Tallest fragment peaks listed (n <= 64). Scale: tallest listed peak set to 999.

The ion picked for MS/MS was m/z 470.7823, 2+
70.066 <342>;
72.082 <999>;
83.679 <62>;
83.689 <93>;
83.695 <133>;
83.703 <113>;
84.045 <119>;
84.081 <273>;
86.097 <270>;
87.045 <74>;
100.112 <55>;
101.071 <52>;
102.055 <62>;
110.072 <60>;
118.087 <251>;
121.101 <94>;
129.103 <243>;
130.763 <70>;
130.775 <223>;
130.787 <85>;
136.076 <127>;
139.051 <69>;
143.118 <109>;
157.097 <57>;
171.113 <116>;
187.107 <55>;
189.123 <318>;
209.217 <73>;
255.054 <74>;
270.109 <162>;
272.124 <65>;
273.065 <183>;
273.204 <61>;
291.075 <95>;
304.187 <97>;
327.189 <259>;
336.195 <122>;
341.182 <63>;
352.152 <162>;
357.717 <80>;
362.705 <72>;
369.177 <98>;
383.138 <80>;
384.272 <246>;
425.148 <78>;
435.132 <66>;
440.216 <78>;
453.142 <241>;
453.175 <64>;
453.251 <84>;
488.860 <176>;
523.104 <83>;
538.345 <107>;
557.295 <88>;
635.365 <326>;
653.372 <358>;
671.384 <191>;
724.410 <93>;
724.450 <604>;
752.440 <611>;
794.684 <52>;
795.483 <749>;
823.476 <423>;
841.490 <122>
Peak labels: imm(P) = 70.066; imm(V) = 72.082; imm(K-17) = 84.081; y1 = 118.087; y2-18 = 171.113; y2 = 189.123; internal PGD = 270.109; internal GDV = 272.124; b6^2 = 327.189; internal PGDV = 369.177; b3 = 384.272; internal PGDVA = 440.216; b5 = 538.345; y6 = 557.295; b6-18 = 635.365; b6 = 653.372; a7 = 724.450; b7 = 752.440; a8 = 795.483; b8 = 823.476
First choice: RVKPGDVAV
ID confidence: almost certain
Alternative assignments: -
Mods: none
Calculated monoisotopic mass: 939.5502 Da
Mass error: -0.1 ppm
Bonds covered: 5 of 8
Taxon: Homo sapiens
Precursor neutral mass: 939.550 Da

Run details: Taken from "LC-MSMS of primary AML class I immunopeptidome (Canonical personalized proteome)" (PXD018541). Sample: Homo sapiens. Sample details: material: leukemic blasts; clinical group: acute myeloid leukemia; extract: MHC class I peptides. Which protease was used? None; the peptides were measured undigested. The spectra were recorded on Q Exactive HF.